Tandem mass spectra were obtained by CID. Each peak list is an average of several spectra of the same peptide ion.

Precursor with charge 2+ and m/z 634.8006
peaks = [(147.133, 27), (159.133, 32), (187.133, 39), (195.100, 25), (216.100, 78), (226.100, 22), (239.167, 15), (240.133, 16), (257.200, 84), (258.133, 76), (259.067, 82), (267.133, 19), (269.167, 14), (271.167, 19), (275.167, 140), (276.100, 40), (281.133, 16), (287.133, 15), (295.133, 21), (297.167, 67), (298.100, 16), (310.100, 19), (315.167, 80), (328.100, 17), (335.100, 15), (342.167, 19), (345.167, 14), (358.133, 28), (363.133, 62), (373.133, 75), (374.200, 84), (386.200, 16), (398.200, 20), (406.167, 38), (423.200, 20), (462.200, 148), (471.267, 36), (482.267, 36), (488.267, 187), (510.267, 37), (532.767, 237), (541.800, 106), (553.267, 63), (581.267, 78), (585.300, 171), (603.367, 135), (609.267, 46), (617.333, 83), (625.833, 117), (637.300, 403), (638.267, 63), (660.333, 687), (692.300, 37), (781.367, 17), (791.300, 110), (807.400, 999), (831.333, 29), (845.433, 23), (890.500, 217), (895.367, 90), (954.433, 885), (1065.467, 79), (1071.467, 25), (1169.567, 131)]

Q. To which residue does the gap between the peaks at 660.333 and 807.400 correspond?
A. It works out to 147.067, which fits phenylalanine (F) (residue mass 147.068).

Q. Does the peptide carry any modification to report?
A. Affirmative: oxidation on M4.

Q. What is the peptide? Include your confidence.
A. VSQM(ox)FGDNVQK
Est. probability: 0.99

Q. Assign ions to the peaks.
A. 216.100 = SQ internal, 275.167 = y2, 276.100 = QM(ox) internal, 315.167 = b3, 363.133 = SQM(ox) internal, 398.200 = b4-CH4SO, 462.200 = b4, 471.267 = y4-NH3, 581.267 = a5, 585.300 = y5-H2O, 609.267 = b5, 660.333 = y6, 807.400 = y7, 895.367 = b8, 954.433 = y8, 1065.467 = y9-NH3